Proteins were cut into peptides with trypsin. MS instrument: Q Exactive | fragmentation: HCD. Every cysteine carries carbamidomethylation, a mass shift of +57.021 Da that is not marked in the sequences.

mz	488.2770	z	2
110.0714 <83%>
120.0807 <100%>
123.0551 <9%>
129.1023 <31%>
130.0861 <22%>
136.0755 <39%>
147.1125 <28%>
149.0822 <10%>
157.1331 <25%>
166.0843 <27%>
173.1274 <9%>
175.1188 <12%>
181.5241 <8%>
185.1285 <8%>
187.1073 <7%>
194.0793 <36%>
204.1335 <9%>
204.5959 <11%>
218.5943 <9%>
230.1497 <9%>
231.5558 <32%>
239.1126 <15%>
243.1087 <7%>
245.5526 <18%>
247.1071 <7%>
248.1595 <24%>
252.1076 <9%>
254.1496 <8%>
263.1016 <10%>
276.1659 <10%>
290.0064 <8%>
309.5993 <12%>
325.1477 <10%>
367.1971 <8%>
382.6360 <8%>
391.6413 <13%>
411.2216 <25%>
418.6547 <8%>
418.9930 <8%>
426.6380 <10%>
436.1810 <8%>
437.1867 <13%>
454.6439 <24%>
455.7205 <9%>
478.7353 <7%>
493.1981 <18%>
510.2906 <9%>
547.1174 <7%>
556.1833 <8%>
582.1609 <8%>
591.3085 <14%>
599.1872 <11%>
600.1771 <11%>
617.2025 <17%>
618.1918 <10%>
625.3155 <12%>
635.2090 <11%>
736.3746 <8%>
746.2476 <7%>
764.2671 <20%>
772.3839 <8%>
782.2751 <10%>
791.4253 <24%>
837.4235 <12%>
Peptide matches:
#1 AISIVSETR (confidence 90%)
Chemical formula: C41H74N12O15
Monoisotopic mass: 974.5397 Da
Precursor error: -0.2 ppm
Measured neutral mass: 974.539 Da
Peak annotations:
mz,ion
175.1188,y1
276.1659,y2
591.3085,y5
791.4253,y7
185.1285,b2
254.1496,b3-H2O
157.1331,a2